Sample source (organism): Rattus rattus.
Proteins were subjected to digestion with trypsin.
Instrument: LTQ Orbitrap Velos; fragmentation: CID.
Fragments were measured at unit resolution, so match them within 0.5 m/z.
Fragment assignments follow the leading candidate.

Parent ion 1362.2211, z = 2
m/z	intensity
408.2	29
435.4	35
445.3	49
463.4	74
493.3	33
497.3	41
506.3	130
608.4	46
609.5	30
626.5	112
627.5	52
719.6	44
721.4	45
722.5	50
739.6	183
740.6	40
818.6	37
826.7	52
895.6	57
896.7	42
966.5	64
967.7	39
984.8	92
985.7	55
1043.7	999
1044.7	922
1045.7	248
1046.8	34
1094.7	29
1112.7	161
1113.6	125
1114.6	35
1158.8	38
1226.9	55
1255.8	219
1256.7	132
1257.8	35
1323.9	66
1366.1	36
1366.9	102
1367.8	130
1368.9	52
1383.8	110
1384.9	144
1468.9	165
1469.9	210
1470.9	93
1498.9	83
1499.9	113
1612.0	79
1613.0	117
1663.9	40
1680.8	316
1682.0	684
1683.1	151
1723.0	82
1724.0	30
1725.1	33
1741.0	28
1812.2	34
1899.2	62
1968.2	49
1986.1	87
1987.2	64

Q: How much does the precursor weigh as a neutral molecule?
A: Neutral mass: 2722.428 Da; formula: (m/z − 1.00728) × 2.

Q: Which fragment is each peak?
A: 435.4 (y3+) | 506.3 (y4+) | 719.6 (y7+) | 818.6 (y8+) | 1043.7 (y11+) | 1158.8 (y12+) | 1255.8 (y13+) | 1383.8 (y14+) | 1498.9 (y15+) | 1612.0 (y16+) | 463.4 (b2+) | 626.5 (b3+) | 739.6 (b4+) | 826.7 (b5+) | 984.8 (b7+) | 1112.7 (b8+) | 1468.9 (b11+) | 1680.8 (b13+) | 1366.9 (y14-NH3+) | 1723.0 (y17-NH3+) | 1968.2 (y20-NH3+) | 445.3 (b2-H2O+) | 608.4 (b3-H2O+) | 721.4 (b4-H2O+) | 722.5 (b4-NH3+) | 895.6 (b6-H2O+) | 966.5 (b7-H2O+) | 1094.7 (b8-H2O+) | 1323.9 (b10-NH3+) | 1663.9 (b13-NH3+) | 627.5 (b3+ isotope) | 740.6 (b4+ isotope) | 985.7 (b7+ isotope) | 1113.6 (b8+ isotope) | 1256.7 (y13+ isotope) | 1724.0 (y17-NH3+ isotope)

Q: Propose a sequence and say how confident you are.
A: [+304.2054]-ASYISSAQLDQPDPGAVAAAAIFR, 99%

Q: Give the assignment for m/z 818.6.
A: The annotation at m/z 818.6 is y8+, which stands for the last 8 residues (VAAAAIFR), charge 1+.

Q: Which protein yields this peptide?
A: Triokinase/FMN cyclase (Tkfc, Q4KLZ6, Rattus norvegicus), residues 544 to 567.